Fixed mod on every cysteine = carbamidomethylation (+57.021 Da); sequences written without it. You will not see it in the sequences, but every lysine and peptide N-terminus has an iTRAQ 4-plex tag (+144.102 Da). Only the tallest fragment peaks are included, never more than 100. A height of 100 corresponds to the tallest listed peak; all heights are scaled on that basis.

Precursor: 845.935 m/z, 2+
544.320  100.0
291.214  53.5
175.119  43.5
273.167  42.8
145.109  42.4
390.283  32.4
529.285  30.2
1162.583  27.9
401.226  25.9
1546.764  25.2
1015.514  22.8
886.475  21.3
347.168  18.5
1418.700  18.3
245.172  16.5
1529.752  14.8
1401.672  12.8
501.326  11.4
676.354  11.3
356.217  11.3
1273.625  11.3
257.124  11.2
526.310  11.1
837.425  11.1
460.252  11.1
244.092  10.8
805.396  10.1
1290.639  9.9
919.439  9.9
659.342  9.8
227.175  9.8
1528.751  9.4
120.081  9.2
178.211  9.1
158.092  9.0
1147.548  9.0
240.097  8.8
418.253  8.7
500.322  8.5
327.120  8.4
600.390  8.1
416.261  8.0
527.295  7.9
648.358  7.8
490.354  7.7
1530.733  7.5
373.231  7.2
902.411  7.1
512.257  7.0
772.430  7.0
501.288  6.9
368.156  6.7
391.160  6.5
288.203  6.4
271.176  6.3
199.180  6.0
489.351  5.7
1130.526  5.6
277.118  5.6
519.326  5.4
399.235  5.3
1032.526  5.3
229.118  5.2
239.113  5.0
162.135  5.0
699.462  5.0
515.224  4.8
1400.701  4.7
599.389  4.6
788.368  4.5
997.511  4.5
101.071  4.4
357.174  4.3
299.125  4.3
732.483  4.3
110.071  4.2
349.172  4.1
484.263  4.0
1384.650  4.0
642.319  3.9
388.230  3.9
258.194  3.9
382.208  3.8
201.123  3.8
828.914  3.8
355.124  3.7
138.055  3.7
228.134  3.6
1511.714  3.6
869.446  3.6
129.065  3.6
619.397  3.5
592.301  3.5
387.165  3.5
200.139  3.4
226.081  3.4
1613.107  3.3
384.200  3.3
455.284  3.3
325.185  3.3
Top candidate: QQQFENLDQQLR
P(correct): 99%
Elemental formula: C69[13C]3H115N22[15N]O24
Calculated monoisotopic mass: 1689.8556 Da
Bonds covered: 11 of 11
Protein: Sorting nexin-2 (Snx2, Q9CWK8)
Observed mass: 1689.855 Da
What each peak is: y4 at 544.320, y1 at 175.119, b1 at 273.167, whole tag at 145.109, b3 at 529.285, y9 at 1162.583, b2 at 401.226, y8 at 1015.514, y7 at 886.475, y11 at 1418.700, a1 at 245.172, y11-NH3 at 1401.672, b4 at 676.354, y10-NH3 at 1273.625, internal-QQ at 257.124, y4-H2O at 526.310, p-NH3^2+ at 837.425, internal-EN at 244.092, b5 at 805.396, y10 at 1290.639, b6 at 919.439, y5 at 659.342, Imm-F at 120.081, y1-NH3 at 158.092, b8 at 1147.548, y3 at 416.261, y4-NH3 at 527.295, a4 at 648.358, a2 at 373.231, b6-NH3 at 902.411, b3-NH3 at 512.257, y6 at 772.430, a3 at 501.288, internal-FEN at 391.160, y2 at 288.203, y2-NH3 at 271.176, b8-NH3 at 1130.526, internal-FE at 277.118, y3-NH3 at 399.235, b7 at 1032.526, internal-LD at 229.118, y11-H2O at 1400.701, b5-NH3 at 788.368, y8-H2O at 997.511, Imm-Q at 101.071, internal-ENL at 357.174, y5-NH3 at 642.319, internal-LD-CO at 201.123, internal-NL at 228.134, y7-NH3 at 869.446, internal-NL-CO at 200.139, internal-EN-H2O at 226.081, b2-NH3 at 384.200

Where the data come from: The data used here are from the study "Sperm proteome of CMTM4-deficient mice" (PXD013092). Biological source: Mus musculus. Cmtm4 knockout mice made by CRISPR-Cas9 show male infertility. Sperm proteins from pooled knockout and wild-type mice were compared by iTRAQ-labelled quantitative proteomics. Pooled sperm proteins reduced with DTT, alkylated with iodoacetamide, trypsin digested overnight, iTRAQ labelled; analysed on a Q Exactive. Conditions of this sample: material: sperm; itraq mix: Cmtm4 knockout and wild type. Proteolysis was carried out with trypsin. The instrument in this experiment was Q Exactive.